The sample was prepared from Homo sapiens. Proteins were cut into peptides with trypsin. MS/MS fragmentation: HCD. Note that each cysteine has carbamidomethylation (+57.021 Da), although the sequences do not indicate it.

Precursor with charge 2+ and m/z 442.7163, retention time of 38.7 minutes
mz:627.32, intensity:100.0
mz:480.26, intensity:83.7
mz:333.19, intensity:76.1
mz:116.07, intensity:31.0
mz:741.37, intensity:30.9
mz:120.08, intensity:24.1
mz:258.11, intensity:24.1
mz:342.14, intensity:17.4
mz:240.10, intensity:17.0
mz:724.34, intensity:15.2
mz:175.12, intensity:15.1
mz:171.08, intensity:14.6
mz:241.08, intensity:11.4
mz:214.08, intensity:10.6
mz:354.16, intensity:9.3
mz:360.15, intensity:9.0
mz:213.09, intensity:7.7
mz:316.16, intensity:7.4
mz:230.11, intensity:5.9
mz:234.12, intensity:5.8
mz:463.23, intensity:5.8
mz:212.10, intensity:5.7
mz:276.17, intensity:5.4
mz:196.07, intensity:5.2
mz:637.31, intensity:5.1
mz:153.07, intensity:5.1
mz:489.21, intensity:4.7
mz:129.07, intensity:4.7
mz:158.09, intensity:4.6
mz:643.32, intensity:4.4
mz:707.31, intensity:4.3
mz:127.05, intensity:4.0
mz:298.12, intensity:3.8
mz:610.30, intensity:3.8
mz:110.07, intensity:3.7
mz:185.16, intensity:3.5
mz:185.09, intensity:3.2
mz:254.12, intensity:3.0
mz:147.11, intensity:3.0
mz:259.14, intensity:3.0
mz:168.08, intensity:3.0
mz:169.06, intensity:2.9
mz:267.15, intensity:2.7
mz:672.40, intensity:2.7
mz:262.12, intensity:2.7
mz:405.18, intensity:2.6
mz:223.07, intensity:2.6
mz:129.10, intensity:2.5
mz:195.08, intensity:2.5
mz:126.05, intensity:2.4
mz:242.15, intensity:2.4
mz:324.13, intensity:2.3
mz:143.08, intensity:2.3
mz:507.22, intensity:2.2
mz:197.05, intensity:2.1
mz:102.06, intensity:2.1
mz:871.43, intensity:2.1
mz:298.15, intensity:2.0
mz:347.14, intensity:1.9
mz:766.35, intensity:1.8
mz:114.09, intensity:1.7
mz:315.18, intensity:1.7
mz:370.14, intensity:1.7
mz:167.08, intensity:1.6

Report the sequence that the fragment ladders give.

Neutral precursor mass: 883.418 Da, from m/z 442.7163 at charge 2+.

The y-ion series, read from the C-terminus, with a start of 19.018 (water plus a proton):
y1 175.12: +156.10 = R
y2 276.17: +101.05 = T
y3 333.19: +57.02 = G
y4 480.26: +147.07 = F
y5 627.32: +147.06 = F
y6 741.37: +114.05 = N
Spacing between the final y ion and MH+: 143.06 = T with the terminal +42.01

b ladder as read from the N-terminus, with a proton (1.007) as the base:
b2 258.11: +257.10 = a gap, perhaps A + W, or C(+57.02) + P, or E + Q
b3 405.18: +147.07 = F

The match is [Acetyl]-TNFFGTR (calculated mass 883.419 Da).

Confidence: firm, 99%
Peak identities:
116.07: a(1)
120.08: imm F
158.09: y(1)-NH3
175.12: y(1)
230.11: a(2)
234.12: NF-CO internal
240.10: b(2)-H2O
241.08: b(2)-NH3
258.11: b(2)
259.14: y(2)-NH3
262.12: NF internal
276.17: y(2)
315.18: y(3)-H2O
316.16: y(3)-NH3
333.19: y(3)
405.18: b(3)
463.23: y(4)-NH3
480.26: y(4)
610.30: y(5)-NH3
627.32: y(5)
724.34: y(6)-NH3
741.37: y(6)